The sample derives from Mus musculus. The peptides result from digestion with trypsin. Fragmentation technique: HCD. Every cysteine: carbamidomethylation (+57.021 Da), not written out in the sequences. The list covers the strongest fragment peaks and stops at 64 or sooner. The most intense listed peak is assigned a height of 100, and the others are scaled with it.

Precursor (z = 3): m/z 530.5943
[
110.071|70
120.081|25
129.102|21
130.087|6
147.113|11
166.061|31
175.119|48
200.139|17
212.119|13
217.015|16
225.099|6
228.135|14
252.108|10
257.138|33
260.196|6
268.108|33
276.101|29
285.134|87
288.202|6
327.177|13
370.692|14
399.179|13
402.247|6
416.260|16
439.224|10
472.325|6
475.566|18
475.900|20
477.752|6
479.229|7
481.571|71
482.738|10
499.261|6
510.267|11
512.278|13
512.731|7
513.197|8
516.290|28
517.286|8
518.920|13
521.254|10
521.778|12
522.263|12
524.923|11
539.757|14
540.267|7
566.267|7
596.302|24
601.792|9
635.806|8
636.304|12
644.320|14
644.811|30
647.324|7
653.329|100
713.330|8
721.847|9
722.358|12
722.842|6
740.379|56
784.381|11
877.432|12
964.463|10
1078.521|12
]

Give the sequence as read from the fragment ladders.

The precursor is at m/z 530.5943, its charge is 3+, and its neutral mass is 1588.761 Da.

The y series goes from the C-terminus, and its starting value is water plus a proton (19.018):
y1 175.119: +156.101 = R
y2 288.202: +113.083 = L/I
y3 402.247: +114.045 = N
y4 516.290: +114.043 = N
y6 740.379: +224.089 = a gap (could be H + S, in either order)
y7 877.432: +137.053 = H
y8 964.463: +87.031 = S
y9 1078.521: +114.058 = N
Last y ion to whole peptide (MH+): 511.25 = a gap (residues unknown)

b series, read from the N-terminus, beginning at a proton (1.007):
b2 285.134: +284.127 = a gap (could be F + H, in either order)
b3 399.179: +114.045 = N
b? 713.330: +314.151 = a gap (could be Q + W, in either order)

The complement of y 1078.521 lies 113.08 from b 399.179: L/I

Partial sequence: {284.127}NLNSH{224.089}NNLR. I and L are not distinguished.

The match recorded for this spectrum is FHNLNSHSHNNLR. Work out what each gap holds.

284.127 Da is FH, whose residues add up to 284.127.
224.089 Da is SH, whose residues add up to 224.091.
Peptide mass: 1588.761 Da (calculated).

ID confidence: 99%
Ions assigned:
110.071	imm H
120.081	imm F
175.119	y1
200.139	int. NL-CO
225.099	int. SH
228.135	int. NL
252.108	int. HN
257.138	a2
285.134	b2
288.202	y2
327.177	y5++
370.692	y6++
399.179	b3
402.247	y3
439.224	y7++
481.571	y12+++
482.738	y8++
499.261	y4-NH3
516.290	y4
524.923	precursor-NH3+++
539.757	y9++
596.302	y10++
644.320	y11-H2O++
644.811	y11-NH3++
653.329	y11++
713.330	b6
721.847	y12++
722.358	y6-H2O
740.379	y6
877.432	y7
964.463	y8
1078.521	y9